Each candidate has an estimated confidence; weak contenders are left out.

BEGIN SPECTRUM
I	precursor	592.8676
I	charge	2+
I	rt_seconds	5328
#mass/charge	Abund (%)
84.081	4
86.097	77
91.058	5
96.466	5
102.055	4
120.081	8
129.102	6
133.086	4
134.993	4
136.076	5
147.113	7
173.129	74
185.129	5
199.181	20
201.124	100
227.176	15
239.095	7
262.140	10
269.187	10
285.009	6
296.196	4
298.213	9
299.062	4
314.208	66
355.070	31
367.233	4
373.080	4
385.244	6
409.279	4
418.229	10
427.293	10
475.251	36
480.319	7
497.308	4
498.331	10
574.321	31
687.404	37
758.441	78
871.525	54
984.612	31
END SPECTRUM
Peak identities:
147.113 y1
262.140 y2
418.229 y4
475.251 y5
574.321 y6
687.404 y7
758.441 y8
871.525 y9
984.612 y10
201.124 b2
314.208 b3
427.293 b4
498.331 b5
129.102 y1-H2O
296.196 b3-H2O
409.279 b4-H2O
480.319 b5-H2O
173.129 a2
185.129 int(LA)
199.181 int(LL-CO)
227.176 int(LL)
298.213 int(LLA)
84.081 Imm-K-NH3
86.097 Imm-L/I
Best match: SLLLALVGGVDK (firm)
Mods: none
Calculated mass: 1183.7176 Da
Intensity explained: 87%
Backbone bonds with an ion: 9 of 11
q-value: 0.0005
From protein: DNA replication licensing factor MCM7 (WBGene00114518, A0A2A6CFK6)
Residues: 358-369
Taxon: Pristionchus pacificus
Observed mass: 1183.721 Da

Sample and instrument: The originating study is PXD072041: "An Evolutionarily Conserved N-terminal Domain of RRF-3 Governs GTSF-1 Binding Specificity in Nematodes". The study's record names Caenorhabditis briggsae and Pristionchus pacificus. Gravid adult lysate immunoprecipitation; short SDS-PAGE run, in-gel trypsin digestion, StageTip desalting; nano-LC C18 94 min gradient on Q Exactive Plus, top 10 data-dependent acquisition, label-free quantification with MaxQuant. Protease: trypsin. Spectra were recorded on Q Exactive Plus using HCD fragmentation.